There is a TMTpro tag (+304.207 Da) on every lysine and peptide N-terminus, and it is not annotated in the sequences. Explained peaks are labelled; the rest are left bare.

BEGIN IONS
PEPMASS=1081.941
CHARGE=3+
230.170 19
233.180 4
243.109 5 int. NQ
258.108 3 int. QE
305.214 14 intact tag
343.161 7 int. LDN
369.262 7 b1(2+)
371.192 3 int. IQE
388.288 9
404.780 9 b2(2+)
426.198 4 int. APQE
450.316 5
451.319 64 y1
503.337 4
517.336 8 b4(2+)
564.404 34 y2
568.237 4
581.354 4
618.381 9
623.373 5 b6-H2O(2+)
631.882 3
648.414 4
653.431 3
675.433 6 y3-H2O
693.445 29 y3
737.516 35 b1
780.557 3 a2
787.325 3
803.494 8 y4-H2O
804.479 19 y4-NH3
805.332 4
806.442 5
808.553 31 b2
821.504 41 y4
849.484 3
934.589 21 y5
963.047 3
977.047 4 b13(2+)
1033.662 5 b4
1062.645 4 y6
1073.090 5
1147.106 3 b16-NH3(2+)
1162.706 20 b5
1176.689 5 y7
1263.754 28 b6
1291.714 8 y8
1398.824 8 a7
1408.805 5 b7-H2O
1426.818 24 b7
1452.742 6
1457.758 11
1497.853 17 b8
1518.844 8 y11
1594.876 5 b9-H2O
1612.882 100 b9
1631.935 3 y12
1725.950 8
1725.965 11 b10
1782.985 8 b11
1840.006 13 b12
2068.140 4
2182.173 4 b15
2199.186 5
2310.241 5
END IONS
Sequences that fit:
- KAPQETYADIGGLDNQIQEIK, confident, 99%
Modifications: only the fixed ones | Formula: C125[13C]21H238N30[15N]6O45 | Explained intensity: 83% | Cleavages seen: 19 of 20 | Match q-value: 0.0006 | Protein: 26S proteasome regulatory subunit 4 (Psmc1, P62192) | Location: 178-198 | Species: Mus musculus | Residues whose order the peaks leave open: P3-Q4

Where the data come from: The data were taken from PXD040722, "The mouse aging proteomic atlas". Species sampled: Mus musculus. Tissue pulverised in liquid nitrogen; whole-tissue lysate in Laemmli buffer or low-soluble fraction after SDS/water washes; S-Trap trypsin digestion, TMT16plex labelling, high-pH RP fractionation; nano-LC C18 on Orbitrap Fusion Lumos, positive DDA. Experimental condition: strain: C57BL/6J; genotype: wild type; mixed in run: ages 6, 15, 24 and 30 months. The sample was digested using trypsin. The peptides were measured on Orbitrap Fusion Lumos.